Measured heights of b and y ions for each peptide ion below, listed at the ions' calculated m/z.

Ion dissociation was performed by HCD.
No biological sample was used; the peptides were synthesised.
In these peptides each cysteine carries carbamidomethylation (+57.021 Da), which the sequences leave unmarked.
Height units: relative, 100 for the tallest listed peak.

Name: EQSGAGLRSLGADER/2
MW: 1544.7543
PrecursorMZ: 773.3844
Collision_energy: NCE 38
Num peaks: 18
175.119 41 y1
258.108 5 b2
304.162 100 y2
345.140 2 b3
402.162 3 b4
547.247 6 y5
660.331 3 y6
708.863 5 y14^2
747.363 8 y7
799.406 2 b8
886.438 7 b9
999.522 3 b10
1056.543 9 b11
1127.580 3 b12
1144.607 2 y11
1242.607 48 b13
1288.660 2 y13
1371.650 4 b14

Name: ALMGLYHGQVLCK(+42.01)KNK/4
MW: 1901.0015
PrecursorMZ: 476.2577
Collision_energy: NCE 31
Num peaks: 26
147.113 7 y1
185.128 37 b2
261.156 17 y2
360.197 6 y5^2
389.251 11 y3
416.739 7 y6^2
418.564 10 y10^3
422.213 4 b8^2
466.273 5 y7^2
472.919 16 y11^3
510.613 8 y12^3
529.621 50 y13^3
558.813 28 y9^2
573.301 46 y14^3
627.343 65 y10^2
708.874 46 y11^2
719.387 41 y5
765.417 16 y12^2
786.397 5 b7
793.927 100 y13^2
832.471 26 y6
859.447 7 y14^2
931.539 9 y7
1059.598 3 y8
1116.619 21 y9
1253.678 2 y10

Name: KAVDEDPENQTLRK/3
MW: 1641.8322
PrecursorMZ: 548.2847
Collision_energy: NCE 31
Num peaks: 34
147.113 3 y1
200.139 4 b2
259.176 2 y4^2
299.208 6 b3
303.214 4 y2
323.206 3 y5^2
329.656 2 b6^2
378.182 5 b7^2
380.227 13 y6^2
414.235 7 b4
416.298 8 y3
442.703 1 b8^2
493.275 100 y8^2
499.725 2 b9^2
517.346 25 y4
543.277 23 b5
550.788 6 y9^2
563.754 2 b10^2
615.310 10 y10^2
645.404 15 y5
658.304 76 b6
672.823 17 y11^2
722.357 28 y12^2
748.871 5 b13^2
755.357 5 b7
757.876 34 y13^2
759.447 26 y6
884.400 15 b8
888.490 5 y7
985.543 12 y8
998.443 4 b9
1100.569 2 y9
1229.612 1 y10
1344.639 1 y11

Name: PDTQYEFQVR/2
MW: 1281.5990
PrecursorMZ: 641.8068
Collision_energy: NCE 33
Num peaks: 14
175.119 22 y1
213.087 54 b2
274.187 7 y2
314.135 21 b3
402.246 10 y3
442.193 12 b4
549.314 35 y4
605.257 3 b5
678.357 47 y5
734.299 2 b6
841.420 100 y6
969.479 33 y7
1070.526 50 y8
1185.553 35 y9

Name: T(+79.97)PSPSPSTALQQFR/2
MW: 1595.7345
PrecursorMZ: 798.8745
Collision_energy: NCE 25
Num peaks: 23
175.119 7 y1
279.074 38 b2
322.187 8 y2
366.106 18 b3
450.246 12 y3
524.283 29 y9^2
550.191 15 b5
567.799 7 y10^2
578.305 15 y4
616.325 96 y11^2
659.841 100 y12^2
691.389 12 y5
708.367 23 y13^2
734.276 2 b7
762.426 13 y6
863.473 10 y7
906.360 1 b9
950.505 4 y8
1019.445 3 b10
1047.558 64 y9
1134.590 10 y10
1231.643 75 y11
1318.675 8 y12

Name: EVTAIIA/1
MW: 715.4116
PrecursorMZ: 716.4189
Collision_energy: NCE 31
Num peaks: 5
203.139 13 y2
229.118 33 b2
330.166 29 b3
401.203 100 b4
514.287 45 b5

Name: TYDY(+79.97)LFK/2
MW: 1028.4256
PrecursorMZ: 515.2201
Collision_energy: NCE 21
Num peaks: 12
147.113 5 y1
265.118 29 b2
294.181 5 y2
380.145 5 b3
407.265 2 y3
464.696 13 y6^2
623.175 2 b4
650.295 8 y4
736.259 2 b5
765.322 100 y5
883.327 2 b6
928.385 12 y6

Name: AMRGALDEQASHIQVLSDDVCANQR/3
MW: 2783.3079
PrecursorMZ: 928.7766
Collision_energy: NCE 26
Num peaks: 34
175.119 6 y1
359.186 5 b3
488.258 4 y4
565.767 4 b11^2
634.296 70 b12^2
648.288 9 y5
690.838 51 b13^2
715.356 21 b7
747.357 21 y6
754.867 100 b14^2
804.402 70 b15^2
827.902 9 y14^2
860.944 38 b16^2
862.384 15 y7
871.418 5 y15^2
904.460 10 b17^2
906.937 5 y16^2
961.973 21 b18^2
972.457 5 b9
977.411 20 y8
1019.487 17 b19^2
1035.487 8 y18^2
1043.494 13 b10
1064.443 62 y9
1069.021 9 b20^2
1130.526 29 b11
1149.543 9 y20^2
1177.527 57 y10
1185.061 5 y21^2
1241.576 4 b23^2
1267.585 8 b12
1276.595 32 y11
1404.654 44 y12
1517.738 16 y13

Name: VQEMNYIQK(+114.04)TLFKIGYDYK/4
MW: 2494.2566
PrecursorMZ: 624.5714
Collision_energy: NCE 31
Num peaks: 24
147.113 23 y1
228.134 46 b2
310.176 100 y2
357.177 18 b3
425.203 7 y3
497.273 4 y11^3
517.271 8 y8^2
573.813 9 y9^2
577.654 8 y13^3
602.260 19 b5
632.008 7 y14^3
645.288 39 y5
713.703 7 y16^3
745.406 60 y11^2
756.717 8 y17^3
758.372 31 y6
765.324 30 b6
809.435 83 y12^2
865.977 65 y13^2
886.467 18 y7
947.509 37 y14^2
1004.531 30 y15^2
1033.535 15 y8
1247.667 10 y10

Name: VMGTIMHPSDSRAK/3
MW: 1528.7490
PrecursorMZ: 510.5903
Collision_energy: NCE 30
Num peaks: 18
147.113 4 y1
231.116 10 b2
288.138 1 b3
380.701 7 y7^2
449.230 13 y8^2
461.283 18 y4
502.269 2 b5
514.751 7 y9^2
571.293 7 y10^2
621.817 7 y11^2
633.310 2 b6
650.327 100 y12^2
663.342 4 y6
715.848 49 y13^2
760.395 62 y7
770.369 1 b7
897.454 15 y8
1028.494 6 y9

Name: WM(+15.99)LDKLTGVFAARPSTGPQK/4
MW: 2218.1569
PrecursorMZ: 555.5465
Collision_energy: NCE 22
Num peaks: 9
334.122 14 b2
387.212 14 y11^3
506.780 29 y10^2
530.778 14 b9^2
580.315 100 y11^2
629.355 71 y18^3
658.359 43 y13^2
678.366 43 y19^3
708.883 29 y14^2

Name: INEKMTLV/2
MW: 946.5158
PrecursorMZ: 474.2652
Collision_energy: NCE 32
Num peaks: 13
118.086 100 y1
228.134 37 b2
231.170 24 y2
357.177 19 b3
359.184 5 b6^2
415.726 2 b7^2
463.258 3 y4
591.353 28 y5
616.312 17 b5
717.360 90 b6
720.396 25 y6
830.444 19 b7
834.439 50 y7